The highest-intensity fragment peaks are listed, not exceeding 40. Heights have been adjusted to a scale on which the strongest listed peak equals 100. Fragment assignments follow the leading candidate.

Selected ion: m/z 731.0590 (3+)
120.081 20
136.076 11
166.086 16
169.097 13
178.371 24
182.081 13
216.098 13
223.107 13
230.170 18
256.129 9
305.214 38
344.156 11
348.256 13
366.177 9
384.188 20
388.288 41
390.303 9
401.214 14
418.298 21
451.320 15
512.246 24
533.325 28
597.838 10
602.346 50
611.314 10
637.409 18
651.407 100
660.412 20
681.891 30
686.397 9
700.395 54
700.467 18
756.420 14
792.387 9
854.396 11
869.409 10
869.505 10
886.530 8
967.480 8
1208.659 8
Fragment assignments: 136.076 -> immonium Y | 169.097 -> int. PA | 182.081 -> y1 | 216.098 -> int. SQ | 256.129 -> int. PAS | 305.214 -> tag ion | 344.156 -> int. SQQ | 384.188 -> int. PASQ | 390.303 -> a1 | 418.298 -> b1 | 512.246 -> int. PASQQ | 533.325 -> b2 | 602.346 -> b3-98 | 611.314 -> int. PASQQV | 651.407 -> b7-98^2 | 700.395 -> b7^2 | 700.467 -> int. PGLK[+304.2071] | 756.420 -> b5-98 | 792.387 -> y7 | 854.396 -> b5 | 869.505 -> b6-98 | 967.480 -> b6
Call: [+304.2071]-IDS[+79.9663]PGLK[+304.2071]PASQQVY, 99%
PTMs: a TMTpro tag on the N-terminus, phosphorylation on S3 and a TMTpro tag on K7
Chemical formula: C83[13C]14H158N19[15N]4O31P
Calculated monoisotopic mass: 2190.1583 Da
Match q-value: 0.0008
Taxon: Mus musculus
Measured neutral mass: 2190.155 Da
Cleavage: one end was not made by the enzyme

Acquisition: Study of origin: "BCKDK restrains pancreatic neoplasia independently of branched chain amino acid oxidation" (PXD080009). Taxon: Mus musculus. Pancreas ground under liquid nitrogen, lysed with SDC, S-trap tryptic digestion, TMTpro 16-plex labelling, Fe-NTA phosphopeptide enrichment, nanoLC Orbitrap Fusion Lumos with FAIMS, DDA hrMS2. Experimental condition: material: pancreas tissue; extract: phosphopeptide enrichment (Fe-NTA). The protease used was trypsin. Fragmentation: HCD; instrument: Orbitrap Fusion Lumos.